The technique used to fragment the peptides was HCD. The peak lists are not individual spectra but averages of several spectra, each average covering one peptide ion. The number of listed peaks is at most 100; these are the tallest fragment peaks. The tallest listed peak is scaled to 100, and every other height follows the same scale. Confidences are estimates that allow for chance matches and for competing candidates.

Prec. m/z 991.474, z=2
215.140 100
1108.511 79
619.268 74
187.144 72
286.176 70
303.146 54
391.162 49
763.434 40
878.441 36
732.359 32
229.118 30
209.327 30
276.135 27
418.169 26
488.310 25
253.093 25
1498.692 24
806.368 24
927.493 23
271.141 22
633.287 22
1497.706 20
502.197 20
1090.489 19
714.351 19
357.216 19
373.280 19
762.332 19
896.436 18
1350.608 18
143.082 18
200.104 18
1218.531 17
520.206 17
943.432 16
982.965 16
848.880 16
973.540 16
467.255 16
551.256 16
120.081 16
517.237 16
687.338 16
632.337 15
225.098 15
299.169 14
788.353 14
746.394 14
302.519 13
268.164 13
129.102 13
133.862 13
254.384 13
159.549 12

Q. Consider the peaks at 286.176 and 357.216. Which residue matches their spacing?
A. The gap amounts to 71.040; the matching residue is alanine (A) at residue mass 71.037.

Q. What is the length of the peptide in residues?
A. 17 residues long.

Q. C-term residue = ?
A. The residue is phenylalanine (F).

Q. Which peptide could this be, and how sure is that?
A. TLAAQFNQPDHEIVDHF - 99%

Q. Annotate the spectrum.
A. Imm-F = 120.081 | int. AA = 143.082 | a2 = 187.144 | int. AQ = 200.104 | b2 = 215.140 | int. DH-28 = 225.098 | int. DH = 253.093 | b3-18 = 268.164 | int. AAQ = 271.141 | int. QF = 276.135 | b3 = 286.176 | y2 = 303.146 | b4 = 357.216 | y3 = 418.169 | b5-18 = 467.255 | y4 = 517.237 | b6 = 632.337 | b7 = 746.394 | y14^2 = 848.880 | y7-18 = 878.441 | y7 = 896.436 | precursor-17^2 = 982.965 | y9-18 = 1090.489 | y9 = 1108.511 | y10-18 = 1218.531 | y11 = 1350.608 | y12 = 1497.706 | y12 isotope = 1498.692

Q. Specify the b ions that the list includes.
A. b2, b3, b4, b6 and b7.

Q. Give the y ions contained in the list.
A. y2, y3, y4, y7, y9, y11, y12 and y14.

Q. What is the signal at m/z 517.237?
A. The peak at m/z 517.237 is assigned to y4, which represents the last 4 residues (VDHF), charge 1+.

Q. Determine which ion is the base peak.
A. m/z 215.140 represents b2, namely the first 2 residues (TL), charge 1+.